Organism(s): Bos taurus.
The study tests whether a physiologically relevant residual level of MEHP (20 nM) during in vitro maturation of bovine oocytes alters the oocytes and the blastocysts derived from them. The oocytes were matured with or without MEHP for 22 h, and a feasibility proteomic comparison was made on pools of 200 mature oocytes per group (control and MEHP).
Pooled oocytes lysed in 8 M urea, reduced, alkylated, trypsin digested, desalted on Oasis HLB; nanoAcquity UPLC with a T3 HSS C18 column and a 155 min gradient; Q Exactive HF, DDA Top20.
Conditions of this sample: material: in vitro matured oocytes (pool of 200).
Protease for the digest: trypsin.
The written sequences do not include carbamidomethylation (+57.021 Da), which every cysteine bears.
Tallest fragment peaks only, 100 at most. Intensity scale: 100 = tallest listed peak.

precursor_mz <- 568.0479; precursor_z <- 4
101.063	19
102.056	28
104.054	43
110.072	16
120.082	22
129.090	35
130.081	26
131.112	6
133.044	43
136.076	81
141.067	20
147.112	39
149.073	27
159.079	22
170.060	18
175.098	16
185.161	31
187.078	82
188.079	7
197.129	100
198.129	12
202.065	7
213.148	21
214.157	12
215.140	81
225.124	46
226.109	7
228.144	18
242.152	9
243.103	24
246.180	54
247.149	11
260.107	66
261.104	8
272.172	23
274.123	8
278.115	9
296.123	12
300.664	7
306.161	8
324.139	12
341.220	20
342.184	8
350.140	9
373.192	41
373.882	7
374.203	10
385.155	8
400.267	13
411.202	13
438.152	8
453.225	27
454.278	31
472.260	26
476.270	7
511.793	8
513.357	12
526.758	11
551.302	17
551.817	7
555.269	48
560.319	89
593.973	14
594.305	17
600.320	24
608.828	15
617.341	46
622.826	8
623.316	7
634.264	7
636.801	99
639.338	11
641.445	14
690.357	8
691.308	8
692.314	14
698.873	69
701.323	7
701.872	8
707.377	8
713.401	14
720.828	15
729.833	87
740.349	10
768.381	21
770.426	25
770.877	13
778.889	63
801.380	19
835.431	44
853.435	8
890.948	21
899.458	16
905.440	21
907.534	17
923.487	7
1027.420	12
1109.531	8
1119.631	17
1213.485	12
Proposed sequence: MQLVQLCYNPDHEKLKPR
Posterior probability: 99%
Monoisotopic mass: 2268.1507 Da | Error: +5.2 ppm | Intensity explained: 38% | Cleavages seen: 14 of 17 | Taxon: Bos taurus | Neutral mass: 2268.162 Da
Ion assignments: 102.056: imm. E; 104.054: imm. M; 110.072: imm. H; 133.044: imm. C(cam); 136.076: imm. Y; 260.107: b2; 272.172: y2; 341.220: QLV internal; 373.192: b3; 373.882: y9^3+; 400.267: y3; 454.278: y7^2+; 472.260: b4; 511.793: y8^2+; 513.357: y4; 560.319: y9^2+; 600.320: b5; 608.828: y10-NH3^2+; 617.341: y10^2+; 641.445: y5; 690.357: y11-NH3^2+; 698.873: y11^2+; 713.401: b6; 778.889: y12^2+; 835.431: y13^2+; 890.948: y14-NH3^2+; 899.458: y14^2+; 1119.631: y9